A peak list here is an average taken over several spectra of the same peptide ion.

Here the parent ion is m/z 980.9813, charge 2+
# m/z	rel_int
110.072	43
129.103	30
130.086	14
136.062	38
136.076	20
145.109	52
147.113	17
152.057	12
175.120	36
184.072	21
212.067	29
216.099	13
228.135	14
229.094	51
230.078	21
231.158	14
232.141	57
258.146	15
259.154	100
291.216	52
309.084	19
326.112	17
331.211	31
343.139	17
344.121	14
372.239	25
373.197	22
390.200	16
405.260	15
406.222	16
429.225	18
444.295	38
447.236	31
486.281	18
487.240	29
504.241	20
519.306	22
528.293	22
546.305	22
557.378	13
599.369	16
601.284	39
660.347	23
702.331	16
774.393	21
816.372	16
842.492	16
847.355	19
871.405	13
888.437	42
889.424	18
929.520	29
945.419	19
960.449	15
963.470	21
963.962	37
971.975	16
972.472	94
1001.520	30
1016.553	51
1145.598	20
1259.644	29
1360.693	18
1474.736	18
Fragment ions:
175.12  y1
232.14  y2
331.21  y3
444.30  y4
557.38  y5
842.49  y8
929.52  y9
1016.55  y10
1145.60  y11
1259.64  y12
1360.69  y13
1474.74  y14
259.15  b1
373.20  b2
487.24  b3
601.28  b4
702.33  b5
816.37  b6
945.42  b7
231.16  a1
971.98  prec-18^2
972.47  prec-17^2
216.10  internal NT
228.14  internal NI
229.09  internal NN
343.14  internal NNN
145.11  intact tag
Top candidate: (+144.10)-NNNNTNESSGNNILVGR
Confidence in the match: very high, 99%
Mods: an iTRAQ 4-plex tag on the N-terminus
Monoisotopic mass: 1959.9480 Da
Intensity explained: 51%
Bond coverage: 14 of 16

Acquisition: In terms of species, the sample is from Plasmodium falciparum. The fragmentation method was HCD.